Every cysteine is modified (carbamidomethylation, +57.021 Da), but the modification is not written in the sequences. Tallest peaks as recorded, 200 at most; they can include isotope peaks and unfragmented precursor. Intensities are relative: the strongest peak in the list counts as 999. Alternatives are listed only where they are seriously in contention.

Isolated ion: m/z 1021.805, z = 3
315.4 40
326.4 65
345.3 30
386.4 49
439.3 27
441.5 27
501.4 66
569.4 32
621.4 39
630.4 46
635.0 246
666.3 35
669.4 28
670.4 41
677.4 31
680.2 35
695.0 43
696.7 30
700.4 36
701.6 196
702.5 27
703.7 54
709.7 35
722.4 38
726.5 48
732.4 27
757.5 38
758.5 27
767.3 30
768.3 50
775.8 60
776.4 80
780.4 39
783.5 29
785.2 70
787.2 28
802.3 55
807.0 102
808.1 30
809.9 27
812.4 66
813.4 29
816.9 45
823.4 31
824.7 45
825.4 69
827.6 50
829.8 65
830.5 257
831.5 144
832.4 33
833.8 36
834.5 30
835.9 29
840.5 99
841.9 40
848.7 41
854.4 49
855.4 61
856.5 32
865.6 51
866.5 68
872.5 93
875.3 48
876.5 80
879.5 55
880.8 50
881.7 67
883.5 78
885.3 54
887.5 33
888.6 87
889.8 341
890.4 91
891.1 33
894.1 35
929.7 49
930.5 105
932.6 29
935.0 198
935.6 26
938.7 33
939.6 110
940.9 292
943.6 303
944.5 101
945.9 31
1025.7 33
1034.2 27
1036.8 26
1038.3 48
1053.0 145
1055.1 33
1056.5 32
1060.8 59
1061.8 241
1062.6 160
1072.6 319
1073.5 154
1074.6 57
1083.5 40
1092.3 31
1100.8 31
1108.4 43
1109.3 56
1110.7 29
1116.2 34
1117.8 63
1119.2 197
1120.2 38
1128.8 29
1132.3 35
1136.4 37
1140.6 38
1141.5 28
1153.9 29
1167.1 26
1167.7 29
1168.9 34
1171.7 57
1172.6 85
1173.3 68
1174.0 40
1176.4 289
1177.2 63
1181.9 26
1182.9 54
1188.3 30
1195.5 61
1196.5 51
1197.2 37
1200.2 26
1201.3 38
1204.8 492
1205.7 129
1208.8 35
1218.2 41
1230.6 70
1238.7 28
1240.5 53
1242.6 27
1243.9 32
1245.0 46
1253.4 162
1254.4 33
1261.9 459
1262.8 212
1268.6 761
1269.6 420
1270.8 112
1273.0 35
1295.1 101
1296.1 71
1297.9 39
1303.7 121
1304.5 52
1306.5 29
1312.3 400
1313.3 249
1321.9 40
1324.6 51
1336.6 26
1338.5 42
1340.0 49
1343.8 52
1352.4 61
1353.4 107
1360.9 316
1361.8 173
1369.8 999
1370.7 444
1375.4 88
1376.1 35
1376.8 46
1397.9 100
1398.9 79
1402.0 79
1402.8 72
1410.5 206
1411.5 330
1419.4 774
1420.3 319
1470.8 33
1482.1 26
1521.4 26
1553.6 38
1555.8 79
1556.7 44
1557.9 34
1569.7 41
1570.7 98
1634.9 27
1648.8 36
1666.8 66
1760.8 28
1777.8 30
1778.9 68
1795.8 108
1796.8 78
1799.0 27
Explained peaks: y3+ +APK at 315.4 | y4+ +A at 386.4 | y5+ +D at 501.4 | y6+ +E at 630.4 | y7+ +A at 701.6 | y8+ +E at 830.5 | y9+ +I at 943.6 | y10+ +E at 1072.6 | y11+ +V at 1171.7 | y12+ +P at 1268.6 | y12++ at 635.0 | y13+ +E at 1397.9 | y15+ +GT at 1555.8 | y21++ at 1119.2 | y22++ +N at 1176.4 | y23++ +G at 1204.8 | y24++ +N at 1261.9 | y25++ +T at 1312.3 | y26++ +D at 1369.8 | y27++ +V at 1419.4 | b3+ +LLV at 326.4 | b12+ at 1242.6 | b16+ at 1666.8 | b17+ +E at 1795.8 | b26++ at 1375.4 | b17-H2O++ at 889.8 | y7+ iso1 at 702.5 | y8+ iso1 at 831.5 | y9+ iso1 at 944.5 | y10+ iso1 at 1073.5 | y12+ iso1 at 1269.6 | y13+ iso1 at 1398.9 | y15+ iso1 at 1556.7 | b17+ iso1 at 1796.8
Ranked matches: {"LLVDTNGNNGEDHEGTEPVEIEAEDAAPK": "99%"}
PTMs: none; Formula: C127H199N35O53; From protein: Protein RecA (recA, P62212); Protein's organism: Bdellovibrio bacteriovorus; Observed mass: 3062.393 Da; Residues the ladder does not order: N9-D12, H13-E14, G15-T16, A27-K29

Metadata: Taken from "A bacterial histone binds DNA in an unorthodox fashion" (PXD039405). Conditions of this sample: organism: Bdellovibrio bacteriovorus; material: cells; extract: sucrose gradient top fraction (soluble cytosolic proteins); method: LTQ Orbitrap Velos, CID, 120 min stepped gradient. The sample was digested using trypsin. Fragment ions were generated by CID. MS2 resolution: low (0.5 m/z tolerance).